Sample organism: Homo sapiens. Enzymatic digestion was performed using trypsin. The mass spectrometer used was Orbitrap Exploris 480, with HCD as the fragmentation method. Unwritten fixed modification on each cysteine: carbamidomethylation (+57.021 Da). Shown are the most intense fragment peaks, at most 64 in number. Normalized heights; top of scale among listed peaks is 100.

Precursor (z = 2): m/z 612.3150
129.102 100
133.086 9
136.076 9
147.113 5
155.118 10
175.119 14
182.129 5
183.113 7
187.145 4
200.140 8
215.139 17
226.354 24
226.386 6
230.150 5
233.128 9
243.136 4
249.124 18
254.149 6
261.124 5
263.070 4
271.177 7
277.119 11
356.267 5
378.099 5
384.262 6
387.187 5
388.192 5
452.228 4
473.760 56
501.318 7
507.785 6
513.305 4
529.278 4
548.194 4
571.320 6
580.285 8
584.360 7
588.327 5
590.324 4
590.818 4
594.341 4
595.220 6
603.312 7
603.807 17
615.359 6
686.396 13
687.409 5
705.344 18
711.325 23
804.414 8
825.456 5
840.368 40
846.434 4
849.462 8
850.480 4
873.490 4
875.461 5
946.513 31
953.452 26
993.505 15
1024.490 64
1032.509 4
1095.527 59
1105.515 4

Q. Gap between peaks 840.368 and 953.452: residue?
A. A gap of 113.084 fits leucine or isoleucine (L/I), residue mass 113.084.

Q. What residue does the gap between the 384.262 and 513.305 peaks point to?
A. They sit 129.043 apart, and that matches glutamate (E) (residue mass 129.043).

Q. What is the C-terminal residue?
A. R = arginine.

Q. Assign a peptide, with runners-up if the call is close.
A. KAALEMQNYR (prob. 0.99)

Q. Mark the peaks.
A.
136.08: imm Y
175.12: y1
182.13: b2-H2O
183.11: b2-NH3
200.14: b2
254.15: b3-NH3
271.18: b3
356.27: a4
384.26: b4
452.23: y3
513.31: b5
580.29: y4
603.31: precursor-H2O++
603.81: precursor-NH3++
711.33: y5
840.37: y6
953.45: y7
1024.49: y8
1095.53: y9